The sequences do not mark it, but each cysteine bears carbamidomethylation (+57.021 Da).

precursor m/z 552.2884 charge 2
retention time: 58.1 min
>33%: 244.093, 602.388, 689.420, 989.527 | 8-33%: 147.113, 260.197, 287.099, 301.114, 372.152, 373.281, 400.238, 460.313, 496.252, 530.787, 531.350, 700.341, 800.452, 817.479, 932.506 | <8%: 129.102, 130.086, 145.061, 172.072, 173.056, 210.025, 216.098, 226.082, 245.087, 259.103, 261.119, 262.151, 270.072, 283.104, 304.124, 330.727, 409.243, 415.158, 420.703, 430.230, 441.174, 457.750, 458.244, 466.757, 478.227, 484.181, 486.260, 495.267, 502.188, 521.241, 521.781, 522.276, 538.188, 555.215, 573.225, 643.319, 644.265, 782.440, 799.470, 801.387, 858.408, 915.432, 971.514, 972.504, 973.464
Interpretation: [Carbamyl]-AGDQSAASLLK
Confidence: leaning
Other contenders: n/a
Observed mass: 1102.562 Da
Labelled peaks: y1-H2O = 129.102; y1-NH3 = 130.086; int(GD-CO) = 145.061; y1 = 147.113; b2 = 172.072; int(GD) = 173.056; int(QS) = 216.098; int(DQ) = 244.093; a3 = 259.103; y2 = 260.197; b3 = 287.099; int(GDQ) = 301.114; y3 = 373.281; y8-H2O++ = 400.238; y8++ = 409.243; b4 = 415.158; y9-H2O++ = 457.750; y9-NH3++ = 458.244; y4 = 460.313; y9++ = 466.757; b5-H2O = 484.181; y10-H2O++ = 486.260; y10++ = 495.267; b5 = 502.188; y5 = 531.350; b6-H2O = 555.215; b6 = 573.225; y6 = 602.388; b7 = 644.265; y7 = 689.420; y8-H2O = 799.470; y8-NH3 = 800.452; y8 = 817.479; y9 = 932.506; y10-H2O = 971.514; y10-NH3 = 972.504; y10 = 989.527

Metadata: The sample material stems from Dehalococcoides mccartyi CBDB1. Experimental condition: strain: CBDB1; material: cells; medium: carbonate-buffered synthetic medium with acetate, hydrogen and 1,2,3-trichlorobenzene. The sample was digested using trypsin.